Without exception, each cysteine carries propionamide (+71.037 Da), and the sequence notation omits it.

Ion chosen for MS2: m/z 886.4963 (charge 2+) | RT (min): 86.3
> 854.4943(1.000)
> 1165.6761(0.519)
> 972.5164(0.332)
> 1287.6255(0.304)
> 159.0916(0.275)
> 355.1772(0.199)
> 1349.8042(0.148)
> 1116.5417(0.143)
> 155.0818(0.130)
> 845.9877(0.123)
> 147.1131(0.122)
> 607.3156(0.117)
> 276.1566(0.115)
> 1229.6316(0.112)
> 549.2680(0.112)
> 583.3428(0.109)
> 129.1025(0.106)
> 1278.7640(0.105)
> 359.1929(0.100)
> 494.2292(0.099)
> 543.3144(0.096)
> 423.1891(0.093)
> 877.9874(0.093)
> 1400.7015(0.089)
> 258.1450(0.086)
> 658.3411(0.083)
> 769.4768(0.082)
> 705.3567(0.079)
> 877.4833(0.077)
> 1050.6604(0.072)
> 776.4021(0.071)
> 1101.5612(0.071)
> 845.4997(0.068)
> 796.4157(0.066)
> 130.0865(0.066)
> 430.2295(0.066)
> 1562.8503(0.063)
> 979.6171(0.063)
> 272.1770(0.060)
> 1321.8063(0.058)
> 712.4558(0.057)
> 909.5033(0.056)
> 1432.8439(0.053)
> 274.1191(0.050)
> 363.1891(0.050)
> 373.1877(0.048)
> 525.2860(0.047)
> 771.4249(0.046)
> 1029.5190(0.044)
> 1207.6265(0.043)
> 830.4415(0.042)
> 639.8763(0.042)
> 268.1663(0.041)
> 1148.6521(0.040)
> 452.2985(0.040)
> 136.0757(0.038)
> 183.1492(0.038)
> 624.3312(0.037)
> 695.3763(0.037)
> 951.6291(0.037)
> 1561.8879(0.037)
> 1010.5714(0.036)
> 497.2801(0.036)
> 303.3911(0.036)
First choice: RPVVLFGPIADIAM[+15.9949]EK
Posterior probability: 99%
Cleavages seen: 11 of 15 | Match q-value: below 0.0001 | Protein match: Tight junction protein 2 (TJP2, Q9UDY2) | Residues: 731-746
Annotated peaks:
129.1025  y1-H2O
130.0865  y1-NH3
147.1131  y1
258.1450  y2-H2O
268.1663  int(GPI)
276.1566  y2
359.1929  y3-CH4SO
423.1891  y3
430.2295  y4-CH4SO
452.2985  b4
494.2292  y4
543.3144  y5-CH4SO
583.3428  b11²⁺
607.3156  y5
639.8763  b12²⁺
658.3411  y6-CH4SO
712.4558  b6
769.4768  b7
854.4943  prec-CH4SO²⁺
877.4833  prec-H2O²⁺
877.9874  prec-NH3²⁺
979.6171  b9
1050.6604  b10
1148.6521  b11-NH3
1165.6761  b11
1207.6265  y11
1278.7640  b12
1321.8063  a13
1349.8042  b13
1432.8439  b14-CH4SO
1561.8879  b15-CH4SO

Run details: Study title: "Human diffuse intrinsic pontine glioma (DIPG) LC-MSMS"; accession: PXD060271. This one is from Homo sapiens. Proteins were subjected to digestion with trypsin. Spectra were acquired by HCD fragmentation; the instrument was Q Exactive HF.